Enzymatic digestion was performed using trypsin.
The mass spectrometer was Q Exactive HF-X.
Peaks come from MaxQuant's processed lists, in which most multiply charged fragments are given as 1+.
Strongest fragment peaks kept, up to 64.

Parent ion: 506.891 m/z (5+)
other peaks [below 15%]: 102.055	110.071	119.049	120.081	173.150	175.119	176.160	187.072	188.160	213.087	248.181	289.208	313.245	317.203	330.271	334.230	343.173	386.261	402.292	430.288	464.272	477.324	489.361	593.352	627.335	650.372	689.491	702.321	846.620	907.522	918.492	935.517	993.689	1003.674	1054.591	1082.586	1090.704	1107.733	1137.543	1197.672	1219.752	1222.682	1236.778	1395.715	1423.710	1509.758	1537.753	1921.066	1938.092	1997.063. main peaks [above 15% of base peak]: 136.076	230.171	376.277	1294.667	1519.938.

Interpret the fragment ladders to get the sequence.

The precursor has m/z 506.891 and charge 5+, which gives a neutral mass of 2529.419 Da.

y series (read from the C-terminus; start 19.018, water plus a proton):
y1 376.277: +357.259 = K(+229.16)
y2 489.361: +113.084 = L/I
y3 846.620: +357.259 = K(+229.16)
y4 993.689: +147.069 = F
y5 1107.733: +114.044 = N
y6 1236.778: +129.045 = E
y 1938.092: +701.314 = a stretch of undetermined residues
Gap between the last y ion and the whole peptide (MH+): 592.33 = a stretch of undetermined residues

The b ladder begins at 1.007 (a proton) and is read from the N-terminus:
b1 317.203: +316.196 = S with the terminal +229.16
b2 430.288: +113.085 = L/I
b3 593.352: +163.064 = Y
b4 650.372: +57.020 = G
b6 935.517: +285.145 = a gap that may be E + R, or V + W (this step gives no order)
b7 1082.586: +147.069 = F
b9 1294.667: +212.081 = a gap that may be D + P (this step gives no order)
b10 1423.710: +129.043 = E
b11 1537.753: +114.043 = N

Result: [TMT6plex]-SLYG[gap 285.145]F[gap 212.081]ENFK[TMT6plex]LK[TMT6plex], incomplete where a mass is shown. L = Leu or Ile.

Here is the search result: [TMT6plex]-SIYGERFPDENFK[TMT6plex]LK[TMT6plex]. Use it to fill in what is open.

285.145 = ER (calculated 285.144)
212.081 = PD (calculated 212.080)
Whole peptide: calculated 2529.420 Da, measured 2529.419.

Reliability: near certain
Fragment matches: 102.055 (E immonium); 120.081 (F immonium); 136.076 (Y immonium); 187.072 (internal GE); 213.087 (internal PD); 230.171 (cleaved tag); 289.208 (a1); 317.203 (b1); 343.173 (internal GER); 376.277 (y1); 402.292 (a2); 430.288 (b2); 489.361 (y2); 593.352 (b3); 650.372 (b4); 846.620 (y3); 907.522 (a6); 918.492 (b6-NH3); 935.517 (b6); 993.689 (y4); 1054.591 (a7); 1082.586 (b7); 1090.704 (y5-NH3); 1107.733 (y5); 1219.752 (y6-NH3); 1236.778 (y6); 1294.667 (b9); 1395.715 (a10); 1423.710 (b10); 1509.758 (a11); 1537.753 (b11); 1921.066 (y12-NH3); 1938.092 (y12)